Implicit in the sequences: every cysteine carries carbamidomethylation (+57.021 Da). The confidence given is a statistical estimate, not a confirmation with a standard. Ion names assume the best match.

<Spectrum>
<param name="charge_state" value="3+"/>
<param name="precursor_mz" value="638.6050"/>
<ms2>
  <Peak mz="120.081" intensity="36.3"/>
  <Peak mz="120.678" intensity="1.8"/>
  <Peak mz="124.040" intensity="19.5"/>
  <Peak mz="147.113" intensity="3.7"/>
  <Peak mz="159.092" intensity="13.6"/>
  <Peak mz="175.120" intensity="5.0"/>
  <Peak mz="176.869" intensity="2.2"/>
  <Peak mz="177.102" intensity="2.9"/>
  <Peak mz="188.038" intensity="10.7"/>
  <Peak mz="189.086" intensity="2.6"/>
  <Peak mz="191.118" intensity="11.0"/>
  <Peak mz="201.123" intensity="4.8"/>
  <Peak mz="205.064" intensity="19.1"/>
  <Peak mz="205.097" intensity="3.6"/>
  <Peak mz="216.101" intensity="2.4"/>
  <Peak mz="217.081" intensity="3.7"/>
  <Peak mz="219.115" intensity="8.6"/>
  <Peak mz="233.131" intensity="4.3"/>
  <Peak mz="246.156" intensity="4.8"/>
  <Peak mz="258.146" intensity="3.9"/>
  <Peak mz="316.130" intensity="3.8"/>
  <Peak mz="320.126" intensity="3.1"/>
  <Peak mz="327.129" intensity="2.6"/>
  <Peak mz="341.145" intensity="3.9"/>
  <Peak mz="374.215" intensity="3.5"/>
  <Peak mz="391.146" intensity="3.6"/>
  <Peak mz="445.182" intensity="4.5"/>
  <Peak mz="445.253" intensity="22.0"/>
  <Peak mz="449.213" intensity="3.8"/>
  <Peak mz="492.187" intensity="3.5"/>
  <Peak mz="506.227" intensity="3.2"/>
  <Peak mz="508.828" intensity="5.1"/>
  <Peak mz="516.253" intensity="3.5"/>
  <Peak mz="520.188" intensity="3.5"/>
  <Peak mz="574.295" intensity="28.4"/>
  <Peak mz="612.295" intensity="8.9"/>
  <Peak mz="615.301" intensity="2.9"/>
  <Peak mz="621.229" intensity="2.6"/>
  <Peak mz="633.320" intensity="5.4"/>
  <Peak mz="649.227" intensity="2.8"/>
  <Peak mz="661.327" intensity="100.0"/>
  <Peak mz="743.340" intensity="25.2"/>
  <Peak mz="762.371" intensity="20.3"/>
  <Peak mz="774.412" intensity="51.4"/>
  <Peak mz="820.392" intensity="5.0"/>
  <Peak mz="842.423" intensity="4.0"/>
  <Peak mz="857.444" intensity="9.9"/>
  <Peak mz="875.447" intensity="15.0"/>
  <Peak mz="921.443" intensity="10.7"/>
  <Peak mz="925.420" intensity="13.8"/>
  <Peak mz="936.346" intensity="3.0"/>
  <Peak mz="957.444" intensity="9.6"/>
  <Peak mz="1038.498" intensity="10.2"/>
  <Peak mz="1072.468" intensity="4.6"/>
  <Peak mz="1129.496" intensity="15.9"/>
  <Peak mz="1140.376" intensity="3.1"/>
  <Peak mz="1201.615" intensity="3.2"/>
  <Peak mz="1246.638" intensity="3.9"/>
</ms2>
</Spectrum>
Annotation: 175.12 -> y1 +R, 246.16 -> y2 +A, 374.22 -> y3 +Q, 445.25 -> y4 +A, 574.30 -> y5 +E, 661.33 -> y6 +S, 774.41 -> y7 +L, 921.44 -> y8 +M(ox), 205.06 -> b2 +GM(ox), 391.15 -> b3 +W, 520.19 -> b4 +E, 649.23 -> b5 +E, 857.44 -> y8-CH4SO, 516.25 -> y9-H2O 2+, 189.09 -> ES-CO internal, 201.12 -> LS internal, 217.08 -> ES internal, 316.13 -> WE internal, 159.09 -> W immonium
Likeliest peptide: GM(ox)WEESEQM(ox)LSEAQAR
Estimated probability: 99%
Modified residues: oxidation on M2 and oxidation on M9; Error: +0.0 ppm; Bonds covered: 12 of 15; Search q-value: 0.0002; From protein: Coatomer subunit epsilon (LOC113503389, A0A7E5WLW0); Protein positions: 222-237; Taxon: Trichoplusia ni; Residues the ladder does not order: G1-M2, S6-Q8

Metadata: The study's record names Spodoptera frugiperda and Trichoplusia ni. The enzyme used for digestion was trypsin. The software merged each recognised isotope cluster into one peak at charge 1.